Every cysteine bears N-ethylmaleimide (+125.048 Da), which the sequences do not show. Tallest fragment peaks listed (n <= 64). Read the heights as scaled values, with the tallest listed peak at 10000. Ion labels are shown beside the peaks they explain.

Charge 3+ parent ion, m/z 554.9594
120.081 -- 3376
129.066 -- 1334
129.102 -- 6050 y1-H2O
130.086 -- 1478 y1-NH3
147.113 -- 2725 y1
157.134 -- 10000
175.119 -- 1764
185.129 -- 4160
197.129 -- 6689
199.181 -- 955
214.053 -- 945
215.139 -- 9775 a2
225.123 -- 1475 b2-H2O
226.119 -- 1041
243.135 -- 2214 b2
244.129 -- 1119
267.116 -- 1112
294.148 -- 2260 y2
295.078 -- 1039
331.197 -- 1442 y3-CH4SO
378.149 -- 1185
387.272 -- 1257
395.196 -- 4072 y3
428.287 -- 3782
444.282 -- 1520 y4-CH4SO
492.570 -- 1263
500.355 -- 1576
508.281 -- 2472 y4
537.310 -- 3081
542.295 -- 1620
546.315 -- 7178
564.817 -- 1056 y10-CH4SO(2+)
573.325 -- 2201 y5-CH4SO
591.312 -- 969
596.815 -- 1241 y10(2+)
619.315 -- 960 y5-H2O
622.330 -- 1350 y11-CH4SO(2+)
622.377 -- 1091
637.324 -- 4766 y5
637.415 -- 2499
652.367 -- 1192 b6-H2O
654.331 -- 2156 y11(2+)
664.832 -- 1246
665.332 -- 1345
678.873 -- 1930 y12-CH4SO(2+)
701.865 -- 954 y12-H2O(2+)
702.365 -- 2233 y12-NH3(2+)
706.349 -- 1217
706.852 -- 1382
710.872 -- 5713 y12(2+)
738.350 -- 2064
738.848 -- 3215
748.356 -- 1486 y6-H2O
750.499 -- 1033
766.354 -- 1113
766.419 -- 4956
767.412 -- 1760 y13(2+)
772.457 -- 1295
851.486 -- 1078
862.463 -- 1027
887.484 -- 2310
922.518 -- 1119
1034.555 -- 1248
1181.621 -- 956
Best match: EILDKANLEEITM(+15.99)K
Est. probability: 99%
Modifications: oxidation on M13
Calculated monoisotopic mass: 1661.8546 Da
Mass error: +1.1 ppm
Explained intensity: 43%
Bonds covered: 9 of 13
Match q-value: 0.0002
Residues the ladder does not order: K5-E9
Likely interfering peptide: ALM(+15.99)M(+15.99)FFDSEKPALK, 3+, precursor 553.94. Ions: b2 185.129, y4 428.287, y7 772.457, y8 887.484, y9 1034.555, y10 1181.621

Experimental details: Derived from Drosophila melanogaster. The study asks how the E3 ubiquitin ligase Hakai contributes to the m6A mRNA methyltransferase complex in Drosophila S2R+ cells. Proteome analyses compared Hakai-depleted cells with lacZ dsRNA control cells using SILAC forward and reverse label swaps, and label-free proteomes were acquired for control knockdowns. The proteins underwent trypsin digestion. Tandem mass spectra were obtained on Q Exactive Plus by means of HCD fragmentation.